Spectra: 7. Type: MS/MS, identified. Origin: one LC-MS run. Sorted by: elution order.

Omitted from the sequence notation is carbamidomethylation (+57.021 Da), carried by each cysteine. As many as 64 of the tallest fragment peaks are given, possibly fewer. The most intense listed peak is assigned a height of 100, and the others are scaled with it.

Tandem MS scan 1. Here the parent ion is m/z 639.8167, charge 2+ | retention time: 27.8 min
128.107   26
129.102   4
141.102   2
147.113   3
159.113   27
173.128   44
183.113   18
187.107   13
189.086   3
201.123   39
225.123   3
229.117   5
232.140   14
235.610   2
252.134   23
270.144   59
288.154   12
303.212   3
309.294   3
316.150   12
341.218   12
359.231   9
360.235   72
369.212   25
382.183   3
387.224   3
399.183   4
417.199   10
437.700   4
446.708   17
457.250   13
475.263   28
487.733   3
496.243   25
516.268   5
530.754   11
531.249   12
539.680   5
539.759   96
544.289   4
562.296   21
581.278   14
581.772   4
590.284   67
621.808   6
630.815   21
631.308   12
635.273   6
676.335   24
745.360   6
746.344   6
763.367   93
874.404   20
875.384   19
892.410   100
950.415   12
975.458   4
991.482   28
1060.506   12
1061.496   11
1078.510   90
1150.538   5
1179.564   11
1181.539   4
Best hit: VTSVESNSN[+0.9840]GRK (confident, 99%)
Ion assignments: y1-H2O = 129.102; y1 = 147.113; int. SV-CO = 159.113; a2 = 173.128; b2-H2O = 183.113; int. SV = 187.107; int. TS = 189.086; b2 = 201.123; int. VE = 229.117; b3-H2O = 270.144; b3 = 288.154; y2 = 303.212; int. SVE = 316.150; a4 = 359.231; y3 = 360.235; b4-H2O = 369.212; y7 2+ = 382.183; b4 = 387.224; int. TSVE = 417.199; y8-H2O 2+ = 437.700; y8 2+ = 446.708; y4-H2O = 457.250; y4 = 475.263; y9-NH3 2+ = 487.733; y9 2+ = 496.243; b5 = 516.268; y10-H2O 2+ = 530.754; y10-NH3 2+ = 531.249; y10 2+ = 539.759; y5-H2O = 544.289; y5 = 562.296; y11-H2O 2+ = 581.278; y11-NH3 2+ = 581.772; y11 2+ = 590.284; parent-H2O 2+ = 630.815; parent-NH3 2+ = 631.308; y6 = 676.335; y7-H2O = 745.360; y7-NH3 = 746.344; y7 = 763.367; y8-H2O = 874.404; y8-NH3 = 875.384; y8 = 892.410; y9 = 991.482; y10-H2O = 1060.506; y10-NH3 = 1061.496; y10 = 1078.510; y11 = 1179.564

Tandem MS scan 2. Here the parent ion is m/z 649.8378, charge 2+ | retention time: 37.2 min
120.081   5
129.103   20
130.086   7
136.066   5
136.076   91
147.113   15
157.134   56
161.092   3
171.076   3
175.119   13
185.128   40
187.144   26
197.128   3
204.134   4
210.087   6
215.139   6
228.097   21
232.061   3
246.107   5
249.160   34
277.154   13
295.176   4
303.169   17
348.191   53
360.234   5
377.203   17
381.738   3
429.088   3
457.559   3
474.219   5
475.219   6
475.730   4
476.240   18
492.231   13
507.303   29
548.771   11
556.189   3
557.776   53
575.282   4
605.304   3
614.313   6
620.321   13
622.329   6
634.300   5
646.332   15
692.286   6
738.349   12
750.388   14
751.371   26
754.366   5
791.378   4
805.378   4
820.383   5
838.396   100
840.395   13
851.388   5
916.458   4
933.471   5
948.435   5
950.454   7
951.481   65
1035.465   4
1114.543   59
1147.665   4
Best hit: ALYLSMKDTEK (confident, 99%)
Ion assignments: y1-H2O = 129.103; y1-NH3 = 130.086; imm(Y) = 136.076; y1 = 147.113; a2 = 157.134; b2 = 185.128; int. LY-CO = 249.160; int. LY = 277.154; b3 = 348.191; y3 = 377.203; y4-H2O = 474.219; y8 2+ = 476.240; y4 = 492.231; y9-H2O 2+ = 548.771; y9 2+ = 557.776; y10 2+ = 614.313; y5 = 620.321; y6 = 751.371; y7-H2O = 820.383; y7 = 838.396; y8-H2O = 933.471; y8 = 951.481; y9 = 1114.543

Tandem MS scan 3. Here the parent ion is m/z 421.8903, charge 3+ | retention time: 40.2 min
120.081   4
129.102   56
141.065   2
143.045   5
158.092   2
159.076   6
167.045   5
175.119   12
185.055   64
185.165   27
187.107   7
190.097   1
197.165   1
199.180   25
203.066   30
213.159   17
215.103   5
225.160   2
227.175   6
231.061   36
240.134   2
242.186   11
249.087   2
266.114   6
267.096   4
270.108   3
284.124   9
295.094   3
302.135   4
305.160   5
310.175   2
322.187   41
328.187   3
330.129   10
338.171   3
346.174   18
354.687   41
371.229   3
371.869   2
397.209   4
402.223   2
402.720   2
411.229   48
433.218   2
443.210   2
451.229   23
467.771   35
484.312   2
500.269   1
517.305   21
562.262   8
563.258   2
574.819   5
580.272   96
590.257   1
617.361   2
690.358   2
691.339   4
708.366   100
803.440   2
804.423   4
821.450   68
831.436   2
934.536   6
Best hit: DDVILKEEFR (confident, 99%)
Ion assignments: imm(F) = 120.081; y1-NH3 = 158.092; y1 = 175.119; int. VI-CO = 185.165; int. DV-CO = 187.107; int. IL-CO = 199.180; a2 = 203.066; int. VI = 213.159; int. DV = 215.103; int. IL = 227.175; b2 = 231.061; int. LK = 242.186; a3 = 302.135; y2-NH3 = 305.160; y2 = 322.187; int. DVI = 328.187; b3 = 330.129; y5-NH3 2+ = 346.174; y5 2+ = 354.687; int. LKE = 371.229; y6-H2O 2+ = 402.223; y6-NH3 2+ = 402.720; y6 2+ = 411.229; y3-H2O = 433.218; b4 = 443.210; y3 = 451.229; y7 2+ = 467.771; int. ILKE = 484.312; int. LKEE = 500.269; y8 2+ = 517.305; y4-H2O = 562.262; y9 2+ = 574.819; y4 = 580.272; y5-H2O = 690.358; y5-NH3 = 691.339; y5 = 708.366; y6-H2O = 803.440; y6-NH3 = 804.423; y6 = 821.450; y7 = 934.536

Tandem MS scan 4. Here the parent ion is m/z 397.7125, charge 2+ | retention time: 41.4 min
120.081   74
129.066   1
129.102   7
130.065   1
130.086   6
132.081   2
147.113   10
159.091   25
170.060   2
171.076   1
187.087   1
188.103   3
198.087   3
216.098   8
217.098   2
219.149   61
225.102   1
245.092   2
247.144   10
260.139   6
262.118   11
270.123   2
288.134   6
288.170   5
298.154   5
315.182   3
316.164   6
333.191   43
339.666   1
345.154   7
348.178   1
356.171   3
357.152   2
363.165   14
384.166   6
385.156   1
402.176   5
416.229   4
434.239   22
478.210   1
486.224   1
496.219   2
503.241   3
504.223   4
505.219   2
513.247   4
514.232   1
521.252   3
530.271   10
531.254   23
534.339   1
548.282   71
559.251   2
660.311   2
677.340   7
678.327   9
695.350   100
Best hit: VFNTWK (confident, 99%)
Ion assignments: imm(F) = 120.081; y1-H2O = 129.102; y1-NH3 = 130.086; y1 = 147.113; imm(W) = 159.091; int. NT-CO = 188.103; int. NT-H2O = 198.087; int. NT = 216.098; a2 = 219.149; b2 = 247.144; int. TW-CO = 260.139; int. FN = 262.118; int. TW-H2O = 270.123; int. TW = 288.134; y2-H2O = 315.182; y2-NH3 = 316.164; y2 = 333.191; y5-NH3 2+ = 339.666; int. FNT-H2O = 345.154; y5 2+ = 348.178; int. FNT = 363.165; int. NTW-H2O = 384.166; int. NTW = 402.176; y3-H2O = 416.229; y3 = 434.239; y4-H2O = 530.271; y4-NH3 = 531.254; y4 = 548.282; y5-H2O = 677.340; y5-NH3 = 678.327; y5 = 695.350

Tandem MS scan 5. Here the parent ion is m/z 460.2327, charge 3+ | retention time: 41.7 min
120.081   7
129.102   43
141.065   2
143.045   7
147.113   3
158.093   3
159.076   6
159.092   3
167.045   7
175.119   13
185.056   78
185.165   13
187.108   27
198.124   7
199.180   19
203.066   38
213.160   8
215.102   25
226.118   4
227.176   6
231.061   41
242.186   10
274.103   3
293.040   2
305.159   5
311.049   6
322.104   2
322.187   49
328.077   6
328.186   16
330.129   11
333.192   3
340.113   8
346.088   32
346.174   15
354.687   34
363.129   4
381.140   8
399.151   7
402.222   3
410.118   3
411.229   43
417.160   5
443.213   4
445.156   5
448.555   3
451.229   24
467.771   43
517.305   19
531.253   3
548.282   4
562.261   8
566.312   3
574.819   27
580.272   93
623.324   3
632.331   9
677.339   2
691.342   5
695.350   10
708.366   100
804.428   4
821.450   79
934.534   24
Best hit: DDDVILKEEFR (confident, 99%)
Ion assignments: imm(F) = 120.081; y1-NH3 = 158.093; y1 = 175.119; int. VI-CO = 185.165; int. DV-CO = 187.108; int. IL-CO = 199.180; a2 = 203.066; int. VI = 213.160; int. DV = 215.102; y3 2+ = 226.118; int. IL = 227.176; b2 = 231.061; int. LK = 242.186; y2-NH3 = 305.159; y2 = 322.187; b3-H2O = 328.077; int. DVI = 328.186; int. DDV = 330.129; b3 = 346.088; y5-NH3 2+ = 346.174; y5 2+ = 354.687; y6-H2O 2+ = 402.222; y6 2+ = 411.229; a4 = 417.160; int. DDVI = 443.213; b4 = 445.156; y3 = 451.229; y7 2+ = 467.771; y8 2+ = 517.305; y4-H2O = 562.261; y9 2+ = 574.819; y4 = 580.272; y10-H2O 2+ = 623.324; y10 2+ = 632.331; y5-NH3 = 691.342; y5 = 708.366; y6-NH3 = 804.428; y6 = 821.450; y7 = 934.534

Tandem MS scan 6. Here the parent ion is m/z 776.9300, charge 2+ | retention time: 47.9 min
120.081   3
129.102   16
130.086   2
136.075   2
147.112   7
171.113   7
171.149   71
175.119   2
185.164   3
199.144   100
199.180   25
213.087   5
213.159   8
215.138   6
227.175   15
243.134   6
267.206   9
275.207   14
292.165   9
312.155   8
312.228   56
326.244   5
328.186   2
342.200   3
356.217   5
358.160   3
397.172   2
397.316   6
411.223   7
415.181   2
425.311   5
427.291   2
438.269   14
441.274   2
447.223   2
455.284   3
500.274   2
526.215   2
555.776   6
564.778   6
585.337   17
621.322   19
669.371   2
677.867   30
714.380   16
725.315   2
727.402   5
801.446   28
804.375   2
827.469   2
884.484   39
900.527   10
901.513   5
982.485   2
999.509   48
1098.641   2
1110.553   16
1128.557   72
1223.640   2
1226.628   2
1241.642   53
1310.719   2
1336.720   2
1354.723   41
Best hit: VVLLEDGIEFYKK (probable, 90%)
Ion assignments: imm(F) = 120.081; y1-H2O = 129.102; y1-NH3 = 130.086; imm(Y) = 136.075; y1 = 147.112; int. GI = 171.113; a2 = 171.149; int. VL-CO = 185.164; b2 = 199.144; int. LL-CO = 199.180; int. VL = 213.159; int. LE-CO = 215.138; int. LL = 227.175; int. LE = 243.134; y2 = 275.207; int. YK = 292.165; b3 = 312.228; int. VLL = 326.244; int. LLE = 356.217; int. LED = 358.160; a4 = 397.316; int. LEDG = 415.181; b4 = 425.311; y3 = 438.269; int. GIEF = 447.223; int. VLLE = 455.284; y9-H2O 2+ = 555.776; y9 2+ = 564.778; y4 = 585.337; y10 2+ = 621.322; y11 2+ = 677.867; y5 = 714.380; y12 2+ = 727.402; y6 = 827.469; y7 = 884.484; y8-NH3 = 982.485; y8 = 999.509; y9-H2O = 1110.553; y9 = 1128.557; y10-H2O = 1223.640; y10 = 1241.642; y11-H2O = 1336.720; y11 = 1354.723

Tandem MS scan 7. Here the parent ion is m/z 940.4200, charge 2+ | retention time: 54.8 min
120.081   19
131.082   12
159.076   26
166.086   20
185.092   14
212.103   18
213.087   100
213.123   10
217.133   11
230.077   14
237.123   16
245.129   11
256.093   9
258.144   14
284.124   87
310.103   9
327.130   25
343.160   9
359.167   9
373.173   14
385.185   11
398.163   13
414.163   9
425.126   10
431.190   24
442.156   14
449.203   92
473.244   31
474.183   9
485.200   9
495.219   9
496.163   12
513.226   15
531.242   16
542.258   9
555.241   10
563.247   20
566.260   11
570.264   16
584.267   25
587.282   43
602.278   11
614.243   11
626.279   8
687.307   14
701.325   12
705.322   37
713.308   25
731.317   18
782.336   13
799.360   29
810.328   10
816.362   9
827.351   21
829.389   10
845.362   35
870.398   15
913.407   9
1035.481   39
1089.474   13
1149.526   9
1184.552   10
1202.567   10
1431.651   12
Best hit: SAVDGTAENPFLDNPDAF (confident, 99%)
Ion assignments: imm(F) = 120.081; a2 = 131.082; b2 = 159.076; y1 = 166.086; int. PD-CO = 185.092; int. NP = 212.103; int. PD = 213.087; int. PF-CO = 217.133; int. DN = 230.077; y2 = 237.123; int. PF = 245.129; b3 = 258.144; int. PDA = 284.124; int. DNP = 327.130; int. LDN = 343.160; b4 = 373.173; y4-H2O = 431.190; int. DNPD = 442.156; y4 = 449.203; b6-H2O = 513.226; b6 = 531.242; y5 = 563.247; b7-H2O = 584.267; int. PFLDN = 587.282; b7 = 602.278; b8-H2O = 713.308; b8 = 731.317; b9-H2O = 827.351; b9 = 845.362; y9 = 1035.481; b11 = 1089.474; y10 = 1149.526; b12-H2O = 1184.552; b12 = 1202.567; b14 = 1431.651

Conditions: The material is from Homo sapiens. Fragment ions were generated by HCD.